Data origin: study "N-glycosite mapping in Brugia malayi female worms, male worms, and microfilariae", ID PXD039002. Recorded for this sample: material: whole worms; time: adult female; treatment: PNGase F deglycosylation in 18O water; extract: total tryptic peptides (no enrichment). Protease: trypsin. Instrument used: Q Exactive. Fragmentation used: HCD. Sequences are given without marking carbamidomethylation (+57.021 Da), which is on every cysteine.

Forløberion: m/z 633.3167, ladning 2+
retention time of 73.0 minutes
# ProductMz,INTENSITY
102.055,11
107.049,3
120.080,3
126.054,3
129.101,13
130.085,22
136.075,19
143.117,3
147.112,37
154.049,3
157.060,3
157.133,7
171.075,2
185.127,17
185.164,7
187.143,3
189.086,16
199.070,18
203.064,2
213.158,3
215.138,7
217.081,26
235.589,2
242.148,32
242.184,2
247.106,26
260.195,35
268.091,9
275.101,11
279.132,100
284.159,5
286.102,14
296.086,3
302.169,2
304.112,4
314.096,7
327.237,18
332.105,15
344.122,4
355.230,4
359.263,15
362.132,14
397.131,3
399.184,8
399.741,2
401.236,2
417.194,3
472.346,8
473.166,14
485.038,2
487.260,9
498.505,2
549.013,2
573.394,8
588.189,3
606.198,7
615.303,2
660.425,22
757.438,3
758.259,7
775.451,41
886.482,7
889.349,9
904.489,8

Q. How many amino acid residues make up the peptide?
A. Residues: 11.

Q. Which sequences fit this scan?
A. (pyro)-QYSEDSTLVIK
Assignment confidence: almost certain, 99%
Also possible: -

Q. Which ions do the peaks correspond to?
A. [(147.112, "y1 +K"), (260.195, "y2 +I"), (359.263, "y3 +V"), (472.346, "y4 +L"), (573.394, "y5 +T"), (660.425, "y6 +S"), (775.451, "y7 +D"), (904.489, "y8 +E"), (275.101, "b2 +(pyro)-QY"), (362.132, "b3 +S"), (606.198, "b5 +ED"), (129.101, "y1-H2O"), (130.085, "y1-NH3"), (242.184, "y2-H2O"), (757.438, "y7-H2O"), (886.482, "y8-H2O"), (487.260, "y9-H2O^2"), (344.122, "b3-H2O"), (473.166, "b4-H2O"), (588.189, "b5-H2O"), (889.349, "b8-H2O"), (247.106, "a2"), (171.075, "internal ST-H2O"), (185.164, "internal LV-CO"), (187.143, "internal TL-CO"), (189.086, "internal ST"), (199.070, "internal SE-H2O"), (203.064, "internal DS"), (213.158, "internal LV"), (215.138, "internal TL"), (217.081, "internal SE"), (284.159, "internal STL-H2O"), (286.102, "internal DST-H2O"), (302.169, "internal STL"), (304.112, "internal DST"), (314.096, "internal SED-H2O"), (332.105, "internal SED"), (401.236, "internal STLV"), (417.194, "internal DSTL"), (102.055, "imm E"), (136.075, "imm Y")]